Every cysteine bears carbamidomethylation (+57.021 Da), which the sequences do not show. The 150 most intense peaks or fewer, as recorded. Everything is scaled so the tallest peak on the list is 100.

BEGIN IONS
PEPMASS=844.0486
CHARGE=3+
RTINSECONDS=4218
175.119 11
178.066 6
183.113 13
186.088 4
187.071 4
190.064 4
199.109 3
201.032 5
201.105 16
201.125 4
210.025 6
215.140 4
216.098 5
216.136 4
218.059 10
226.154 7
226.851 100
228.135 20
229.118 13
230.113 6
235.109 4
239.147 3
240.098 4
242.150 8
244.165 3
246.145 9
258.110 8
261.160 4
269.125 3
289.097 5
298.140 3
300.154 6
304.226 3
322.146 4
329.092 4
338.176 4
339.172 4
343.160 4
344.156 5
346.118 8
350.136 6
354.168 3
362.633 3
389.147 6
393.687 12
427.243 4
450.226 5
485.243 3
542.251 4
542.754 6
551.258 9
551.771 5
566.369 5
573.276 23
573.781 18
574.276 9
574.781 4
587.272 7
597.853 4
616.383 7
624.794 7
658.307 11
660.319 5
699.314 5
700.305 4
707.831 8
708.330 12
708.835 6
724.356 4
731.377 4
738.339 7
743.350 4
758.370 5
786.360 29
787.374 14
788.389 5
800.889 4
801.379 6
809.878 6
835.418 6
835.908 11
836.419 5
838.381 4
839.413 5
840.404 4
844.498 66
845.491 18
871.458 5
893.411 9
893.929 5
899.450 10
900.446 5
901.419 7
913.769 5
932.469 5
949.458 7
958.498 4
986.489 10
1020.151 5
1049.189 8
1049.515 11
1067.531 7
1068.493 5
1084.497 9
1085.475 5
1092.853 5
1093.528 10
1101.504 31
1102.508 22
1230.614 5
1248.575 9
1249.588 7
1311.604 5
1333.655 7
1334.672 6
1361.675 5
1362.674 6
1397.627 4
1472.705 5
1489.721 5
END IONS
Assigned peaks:
246.145 → y2
427.243 → b4
587.272 → b5
658.307 → b6
786.360 → b7
393.687 → b7^2
899.450 → b8
450.226 → b8^2
986.489 → b9
1101.504 → b10
551.258 → b10^2
1248.575 → b11
624.794 → b11^2
1361.675 → b12
1489.721 → b13
809.878 → b14^2
228.135 → y2-H2O
229.118 → y2-NH3
389.147 → y3-NH3
339.172 → b3-NH3
1084.497 → b10-NH3
542.251 → b10-H2O^2
542.754 → b10-NH3^2
1472.705 → b13-NH3
800.889 → b14-H2O^2
801.379 → b14-NH3^2
758.370 → a7
871.458 → a8
838.381 → precursor-NH3^3
344.156 → int GTQG
346.118 → int QGC
350.136 → int SDF
1102.508 → b10 iso1
1249.588 → b11 iso1
1362.674 → b12 iso1
Candidate peptides:
1. QRAACAQLSDFLQEYGTQGCQV 0.90
Mods: only the fixed ones
Intensity explained: 31%
Protein match: C4a anaphylatoxin (LOC100059239, A0A9L0R7H5)
Measured neutral mass: 2529.124 Da

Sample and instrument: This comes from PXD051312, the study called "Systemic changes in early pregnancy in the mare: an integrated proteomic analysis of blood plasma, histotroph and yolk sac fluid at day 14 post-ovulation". organism=Equus caballus. The sample: health: non-pregnant; time: day 14 post-ovulation. Digestion was done with trypsin. Fragmentation = HCD.